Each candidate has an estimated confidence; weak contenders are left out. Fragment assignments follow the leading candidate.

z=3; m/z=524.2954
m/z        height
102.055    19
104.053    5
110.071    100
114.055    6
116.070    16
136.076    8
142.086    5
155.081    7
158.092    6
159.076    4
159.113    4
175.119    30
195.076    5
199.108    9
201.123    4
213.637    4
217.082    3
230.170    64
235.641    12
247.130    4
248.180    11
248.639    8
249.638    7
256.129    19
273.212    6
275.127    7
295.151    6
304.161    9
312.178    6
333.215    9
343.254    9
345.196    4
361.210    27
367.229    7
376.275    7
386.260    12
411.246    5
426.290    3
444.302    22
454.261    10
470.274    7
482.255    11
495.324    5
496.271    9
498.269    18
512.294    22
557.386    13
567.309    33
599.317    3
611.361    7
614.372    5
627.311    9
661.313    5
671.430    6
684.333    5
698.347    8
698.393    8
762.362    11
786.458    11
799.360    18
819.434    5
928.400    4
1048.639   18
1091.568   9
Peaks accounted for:
ion	m/z
y1	175.12
y2	312.18
y3	411.25
y4	512.29
y5	611.36
y6	698.39
b1	343.25
b2	444.30
b3	557.39
b4	671.43
b5	786.46
y1-NH3	158.09
y2-NH3	295.15
b2-H2O	426.29
Imm-H	110.07
tag ion	230.17
Leading candidate: [TMT6plex]-LTLNDSSVTVHR (prob. 99%)
Calculated mass: 1569.8678 Da
Precursor mass error: -2.2 ppm
Species: Homo sapiens
Neutral mass: 1569.864 Da
Order taken from the database: none

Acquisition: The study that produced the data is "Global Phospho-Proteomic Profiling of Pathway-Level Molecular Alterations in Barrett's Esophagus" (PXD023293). The sample was sourced from Homo sapiens. Recorded for this sample: material: esophageal biopsy; multiplexed: Barrett's esophagus, paired adjacent normal and non-Barrett's control biopsies. The proteins were cleaved with trypsin. Mass spectrometer used: Q Exactive HF-X. Peaks come from MaxQuant's processed lists, in which most multiply charged fragments are given as 1+.